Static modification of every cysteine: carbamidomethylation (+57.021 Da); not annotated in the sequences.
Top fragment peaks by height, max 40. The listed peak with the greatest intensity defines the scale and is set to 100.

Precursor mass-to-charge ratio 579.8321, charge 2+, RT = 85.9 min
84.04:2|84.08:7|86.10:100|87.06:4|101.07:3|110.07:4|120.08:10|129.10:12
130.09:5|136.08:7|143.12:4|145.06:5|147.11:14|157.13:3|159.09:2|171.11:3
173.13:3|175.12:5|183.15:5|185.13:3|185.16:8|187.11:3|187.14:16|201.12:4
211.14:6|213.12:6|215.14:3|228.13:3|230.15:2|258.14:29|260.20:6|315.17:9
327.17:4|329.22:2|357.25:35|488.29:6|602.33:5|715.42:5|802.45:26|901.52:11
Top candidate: SGLVSLNMPLK [very strong]
Modified residues: none; Chemical formula: C51H91N13O15S; Mass error: +1.6 ppm; Matched intensity: 80%; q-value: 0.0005; Order not shown by the fragments: S1-G2
Annotated peaks: imm. L/I 86.10, y3 357.25, b3 258.14, y7 802.45, y1 147.11, y1-H2O 129.10, y8 901.52, int(SLN) 315.17, imm. K-NH3 84.08, y4 488.29, int(PL) 211.14, y2 260.20, int(PL-CO) 183.15, y1-NH3 130.09, y5 602.33, b2 145.06, y6 715.42, int(SL) 201.12, imm. N 87.06, int(GL-CO) 143.12, int(SL-CO) 173.13, int(LN) 228.13, int(VS) 187.11, int(GL) 171.11, a3 230.15

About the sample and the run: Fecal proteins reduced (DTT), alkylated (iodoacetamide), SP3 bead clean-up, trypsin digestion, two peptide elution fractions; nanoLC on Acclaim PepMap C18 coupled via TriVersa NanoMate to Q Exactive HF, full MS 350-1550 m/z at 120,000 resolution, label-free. Conditions of this sample: organism: human gut metagenome; material: feces. Peptides were generated by digestion with trypsin. Note that the instrument was Q Exactive HF.